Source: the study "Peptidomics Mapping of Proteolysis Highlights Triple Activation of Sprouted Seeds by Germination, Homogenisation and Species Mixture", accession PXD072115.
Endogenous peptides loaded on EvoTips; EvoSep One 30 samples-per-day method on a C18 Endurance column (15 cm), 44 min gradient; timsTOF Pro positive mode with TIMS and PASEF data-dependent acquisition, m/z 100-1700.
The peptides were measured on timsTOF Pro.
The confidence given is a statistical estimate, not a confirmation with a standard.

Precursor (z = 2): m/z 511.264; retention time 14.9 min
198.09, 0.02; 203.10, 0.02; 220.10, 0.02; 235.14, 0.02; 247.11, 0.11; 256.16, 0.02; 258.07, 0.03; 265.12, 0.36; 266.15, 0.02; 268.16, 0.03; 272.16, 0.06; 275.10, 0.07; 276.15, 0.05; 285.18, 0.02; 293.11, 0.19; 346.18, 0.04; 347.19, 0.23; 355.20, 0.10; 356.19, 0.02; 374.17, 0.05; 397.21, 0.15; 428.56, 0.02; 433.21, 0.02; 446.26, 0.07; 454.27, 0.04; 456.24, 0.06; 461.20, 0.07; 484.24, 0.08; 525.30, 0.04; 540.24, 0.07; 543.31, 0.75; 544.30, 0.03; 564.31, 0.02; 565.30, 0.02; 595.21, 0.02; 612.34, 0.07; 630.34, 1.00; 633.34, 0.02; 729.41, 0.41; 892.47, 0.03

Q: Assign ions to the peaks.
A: y2 +EK at 276.15, y3 +A at 347.19, y4 +V at 446.26, y5 +P at 543.31, y5 2+ at 272.16, y6 +S at 630.34, y7 +V at 729.41, y8 +Y at 892.47, b2 +EY at 293.11, y5-H2O at 525.30, y6-H2O at 612.34, b2-H2O at 275.10, b3-H2O at 374.17, b4-H2O at 461.20, a2 at 265.12, internal-PVA at 268.16, internal-SPVA at 355.20, internal-PVAE at 397.21

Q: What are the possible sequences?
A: EYVSPVAEK, probability 0.99